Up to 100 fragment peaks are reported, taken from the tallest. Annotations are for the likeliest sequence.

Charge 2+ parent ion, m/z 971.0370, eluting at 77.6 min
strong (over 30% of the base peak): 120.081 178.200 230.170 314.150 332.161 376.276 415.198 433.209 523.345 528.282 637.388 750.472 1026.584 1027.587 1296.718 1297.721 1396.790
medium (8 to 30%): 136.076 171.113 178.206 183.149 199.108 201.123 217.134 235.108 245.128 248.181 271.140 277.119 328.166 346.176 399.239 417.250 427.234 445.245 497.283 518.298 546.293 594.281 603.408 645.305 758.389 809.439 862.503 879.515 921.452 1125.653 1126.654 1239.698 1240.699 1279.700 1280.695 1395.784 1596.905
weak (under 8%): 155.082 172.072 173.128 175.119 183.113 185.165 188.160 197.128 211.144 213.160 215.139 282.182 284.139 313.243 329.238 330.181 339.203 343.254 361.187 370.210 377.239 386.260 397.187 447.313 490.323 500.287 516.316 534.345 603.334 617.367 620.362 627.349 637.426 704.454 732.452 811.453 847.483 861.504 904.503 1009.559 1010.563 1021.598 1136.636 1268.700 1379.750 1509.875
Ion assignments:
120.081	immonium F
171.113	a2
172.072	GN internal
173.128	SL-CO internal
183.113	SL-H2O internal
185.165	LV-CO internal
199.108	b2
201.123	SL internal
213.160	LV internal
217.134	PF-CO internal
230.170	intact tag
235.108	FS internal
245.128	PF internal
271.140	VGN internal
277.119	FE internal
314.150	PFS-H2O internal
328.166	b3-H2O
332.161	PFS internal
346.176	b3
361.187	NVF internal
370.210	VGNV internal
376.276	y1
415.198	b4-H2O
433.209	b4
445.245	PFSL internal
518.298	a5
523.345	y2
528.282	b5-H2O
546.293	b5
627.349	b6-H2O
637.388	y3
750.472	y4
861.504	y5-H2O
862.503	y5-H2O iso1
879.515	y5
1009.559	y6-NH3
1010.563	y6-NH3 iso1
1026.584	y6
1027.587	y6 iso1
1125.653	y7
1239.698	y8
1240.699	y8 iso1
1279.700	y9-NH3
1280.695	y9-NH3 iso1
1296.718	y9
1395.784	y10
Shortlist:
#1 TPFSLVGNVFELNFK(tmt), 0.99
Modified residues: a TMT 6/10/11-plex tag on K15; Mass error: -0.8 ppm; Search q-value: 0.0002; Source protein: Dolichyl-diphosphooligosaccharide--protein glycosyltransferase subunit 2 (Rpn2, Q9DBG6); Protein positions: 323-337; Precursor neutral mass: 1940.059 Da

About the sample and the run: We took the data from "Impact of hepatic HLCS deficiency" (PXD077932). The sample material stems from Mus musculus. Conditions of this sample: run type: fraction series; material: liver; genotype: Hlcs floxed; time: 24 h fasted; tmt mix: eGFP-injected control and iCre-injected Hlcs liver knockout; fraction: 11. Digestion was done with trypsin. Acquired on Orbitrap Fusion Lumos with HCD.